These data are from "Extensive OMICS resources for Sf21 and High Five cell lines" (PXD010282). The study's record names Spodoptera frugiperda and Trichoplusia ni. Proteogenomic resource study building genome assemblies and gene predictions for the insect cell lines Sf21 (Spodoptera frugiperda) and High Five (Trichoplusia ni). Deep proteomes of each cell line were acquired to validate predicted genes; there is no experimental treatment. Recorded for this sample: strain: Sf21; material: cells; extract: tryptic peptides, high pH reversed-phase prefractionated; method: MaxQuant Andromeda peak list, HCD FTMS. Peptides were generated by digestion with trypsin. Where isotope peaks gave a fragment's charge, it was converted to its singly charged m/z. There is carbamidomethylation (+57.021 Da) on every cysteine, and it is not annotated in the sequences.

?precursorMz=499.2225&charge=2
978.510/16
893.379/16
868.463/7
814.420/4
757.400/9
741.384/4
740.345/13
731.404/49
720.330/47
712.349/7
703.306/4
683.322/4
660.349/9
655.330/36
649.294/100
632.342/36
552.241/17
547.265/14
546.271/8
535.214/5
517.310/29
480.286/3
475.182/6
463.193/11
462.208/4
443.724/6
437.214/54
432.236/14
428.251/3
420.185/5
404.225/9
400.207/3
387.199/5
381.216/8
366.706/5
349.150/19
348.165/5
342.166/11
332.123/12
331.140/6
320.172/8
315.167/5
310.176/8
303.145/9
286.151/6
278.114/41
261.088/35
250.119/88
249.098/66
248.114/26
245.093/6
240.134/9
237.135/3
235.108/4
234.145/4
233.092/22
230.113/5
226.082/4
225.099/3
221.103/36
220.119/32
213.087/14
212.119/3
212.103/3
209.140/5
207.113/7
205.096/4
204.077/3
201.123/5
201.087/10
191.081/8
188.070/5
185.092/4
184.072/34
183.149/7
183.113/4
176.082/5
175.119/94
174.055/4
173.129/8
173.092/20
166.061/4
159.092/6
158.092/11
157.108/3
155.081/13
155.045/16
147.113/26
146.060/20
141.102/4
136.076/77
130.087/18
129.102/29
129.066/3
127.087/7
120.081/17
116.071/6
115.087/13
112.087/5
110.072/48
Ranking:
1. NYAPDFDR, probability 99%
Modified residues: none
Calculated monoisotopic mass: 996.4301 Da
Precursor mass error: +0.3 ppm
Intensity explained: 40%
Cleavages seen: 5 of 7
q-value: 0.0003
Observed mass: 996.430 Da
Order not shown by the fragments: N1-Y2, F6-D7
Marked peaks:
  175.119 y1
  437.214 y3
  552.241 y4
  649.294 y5
  720.330 y6
  278.114 b2
  349.150 b3
  157.108 y1-H2O
  158.092 y1-NH3
  420.185 y3-NH3
  535.214 y4-NH3
  703.306 y6-NH3
  261.088 b2-NH3
  331.140 b3-H2O
  332.123 b3-NH3
  250.119 a2
  475.182 internal-PDFD
  112.087 Imm-R-NH3
  120.081 Imm-F
  136.076 Imm-Y